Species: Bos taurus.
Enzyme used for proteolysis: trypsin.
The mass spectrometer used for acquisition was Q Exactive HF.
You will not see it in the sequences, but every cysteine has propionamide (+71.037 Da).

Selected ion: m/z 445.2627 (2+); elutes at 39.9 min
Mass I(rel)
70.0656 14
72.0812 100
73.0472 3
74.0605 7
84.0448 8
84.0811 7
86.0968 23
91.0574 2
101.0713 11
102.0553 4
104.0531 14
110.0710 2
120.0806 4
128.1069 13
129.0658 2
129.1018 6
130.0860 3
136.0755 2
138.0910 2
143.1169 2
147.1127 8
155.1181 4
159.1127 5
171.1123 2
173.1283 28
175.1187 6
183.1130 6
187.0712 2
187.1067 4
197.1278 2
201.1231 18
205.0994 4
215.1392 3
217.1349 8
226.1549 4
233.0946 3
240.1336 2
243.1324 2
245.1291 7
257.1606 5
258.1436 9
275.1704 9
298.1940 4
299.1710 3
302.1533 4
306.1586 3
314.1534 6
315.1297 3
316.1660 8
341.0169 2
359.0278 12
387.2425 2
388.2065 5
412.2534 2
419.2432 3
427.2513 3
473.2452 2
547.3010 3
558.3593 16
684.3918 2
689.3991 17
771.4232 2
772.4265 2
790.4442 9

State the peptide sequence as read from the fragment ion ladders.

The precursor m/z of 445.2627 at charge 2+ translates to a neutral mass of 888.511 Da.

y series (read from the C-terminus; start 19.018, water plus a proton):
y1 147.1127: +128.0949 = K
y2 275.1704: +128.0577 = Q
y 558.3593: +283.1889 = a gap, not read here
y 689.3991: +131.0398 = M
y 790.4442: +101.0451 = T
Last y ion to whole peptide (MH+): 99.07 = V

The steps fix VTM(283.1889 Da)QK, where a mass stands for residues that they leave open.

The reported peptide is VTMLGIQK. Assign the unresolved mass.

- LGI: calculated 283.190, observed 283.1889
Calculated mass 888.510 Da; observed 888.511 Da.

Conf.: near certain, 98%
Fragment matches: 147.1127 -> y(1), 275.1704 -> y(2), 558.3593 -> y(5), 689.3991 -> y(6), 790.4442 -> y(7), 201.1231 -> b(2), 129.1018 -> y(1)-H2O, 130.0860 -> y(1)-NH3, 257.1606 -> y(2)-H2O, 258.1436 -> y(2)-NH3, 183.1130 -> b(2)-H2O, 314.1534 -> b(3)-H2O, 173.1283 -> a(2), 143.1169 -> internal LG-CO, 171.1123 -> internal LG, 205.0994 -> internal TM-CO, 217.1349 -> internal ML-CO, 233.0946 -> internal TM, 245.1291 -> internal ML, 299.1710 -> internal GIQ, 302.1533 -> internal MLG, 412.2534 -> internal LGIQ, 72.0812 -> V immonium, 74.0605 -> T immonium, 84.0448 -> Q-NH3 immonium, 84.0811 -> K-NH3 immonium, 86.0968 -> L/I immonium, 101.0713 -> Q immonium, 104.0531 -> M immonium